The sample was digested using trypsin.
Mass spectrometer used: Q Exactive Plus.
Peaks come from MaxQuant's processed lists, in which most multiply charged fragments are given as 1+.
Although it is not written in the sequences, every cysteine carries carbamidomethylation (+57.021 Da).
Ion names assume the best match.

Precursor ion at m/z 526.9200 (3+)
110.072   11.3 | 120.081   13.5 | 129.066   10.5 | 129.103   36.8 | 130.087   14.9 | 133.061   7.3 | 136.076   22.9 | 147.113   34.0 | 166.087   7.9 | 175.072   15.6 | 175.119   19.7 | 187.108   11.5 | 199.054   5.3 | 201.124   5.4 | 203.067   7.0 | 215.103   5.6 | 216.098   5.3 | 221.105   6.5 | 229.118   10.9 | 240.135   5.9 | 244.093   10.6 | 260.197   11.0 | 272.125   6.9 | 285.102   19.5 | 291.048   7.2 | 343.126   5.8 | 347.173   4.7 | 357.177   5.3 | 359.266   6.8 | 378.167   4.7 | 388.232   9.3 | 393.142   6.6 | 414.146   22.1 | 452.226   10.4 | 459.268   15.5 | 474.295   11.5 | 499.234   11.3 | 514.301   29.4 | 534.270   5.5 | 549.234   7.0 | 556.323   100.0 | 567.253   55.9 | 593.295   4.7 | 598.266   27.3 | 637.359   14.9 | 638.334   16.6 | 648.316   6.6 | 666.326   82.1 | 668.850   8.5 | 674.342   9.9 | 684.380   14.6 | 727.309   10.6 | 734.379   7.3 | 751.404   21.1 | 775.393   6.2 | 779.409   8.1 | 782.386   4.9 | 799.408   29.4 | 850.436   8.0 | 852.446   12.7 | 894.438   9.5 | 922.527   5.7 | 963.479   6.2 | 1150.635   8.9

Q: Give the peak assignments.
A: 147.113 (y1 +K), 260.197 (y2 +I), 359.266 (y3 +V), 474.295 (y4 +D), 637.359 (y5 +Y), 751.404 (y6 +N), 852.446 (y7 +T), 285.102 (b2 +M(+15.99)H), 414.146 (b3 +E), 598.266 (b5 +LA), 727.309 (b6 +E), 129.103 (y1-H2O), 130.087 (y1-NH3), 734.379 (y6-NH3), 963.479 (y8-H2O), 221.105 (b2-CH4SO), 534.270 (b5-CH4SO), 378.167 (int(YDV)), 393.142 (int(NYD)), 110.072 (immonium H), 136.076 (immonium Y)

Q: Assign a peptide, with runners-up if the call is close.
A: M(+15.99)HELAETNYDVIK
Reliability: 99%

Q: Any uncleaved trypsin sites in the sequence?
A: Zero missed sites.